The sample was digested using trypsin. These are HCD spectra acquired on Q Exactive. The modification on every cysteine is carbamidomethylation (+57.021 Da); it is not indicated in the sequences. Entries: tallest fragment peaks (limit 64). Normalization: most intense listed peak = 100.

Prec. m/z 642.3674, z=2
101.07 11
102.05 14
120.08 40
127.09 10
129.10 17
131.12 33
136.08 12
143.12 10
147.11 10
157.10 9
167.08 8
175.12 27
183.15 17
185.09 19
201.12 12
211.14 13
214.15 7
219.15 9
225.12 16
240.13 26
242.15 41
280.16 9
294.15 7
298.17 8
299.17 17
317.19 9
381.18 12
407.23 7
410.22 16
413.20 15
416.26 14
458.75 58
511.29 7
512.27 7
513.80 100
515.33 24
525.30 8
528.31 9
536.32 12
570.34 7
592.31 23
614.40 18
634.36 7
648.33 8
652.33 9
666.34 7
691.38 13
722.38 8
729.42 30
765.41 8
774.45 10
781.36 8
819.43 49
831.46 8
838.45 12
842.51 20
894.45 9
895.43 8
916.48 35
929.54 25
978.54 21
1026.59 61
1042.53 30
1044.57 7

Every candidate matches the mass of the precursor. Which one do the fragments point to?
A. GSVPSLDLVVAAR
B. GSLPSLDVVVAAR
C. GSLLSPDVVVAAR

Candidate B. Matches among the b and y ions: 5 for A, 11 for B and 9 for C.

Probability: 0.99
Ions assigned: [(175.12, "y1"), (240.13, "b3-H2O"), (280.16, "int SLP-H2O"), (298.17, "int SLP"), (317.19, "y3"), (416.26, "y4"), (512.27, "int PSLDV"), (513.80, "y10(2+)"), (515.33, "y5"), (570.34, "y11(2+)"), (614.40, "y6"), (652.33, "b7-H2O"), (729.42, "y7"), (842.51, "y8"), (929.54, "y9"), (1026.59, "y10")]
Apparently also in the isolation window: LQGFFVGQLM[+15.9949]K (2+, m/z 642.34): y1 147.11, b2 242.15, y2 294.15, b3 299.17, y3 407.23, y5 592.31, y6 691.38, y7 838.45, y9 1042.53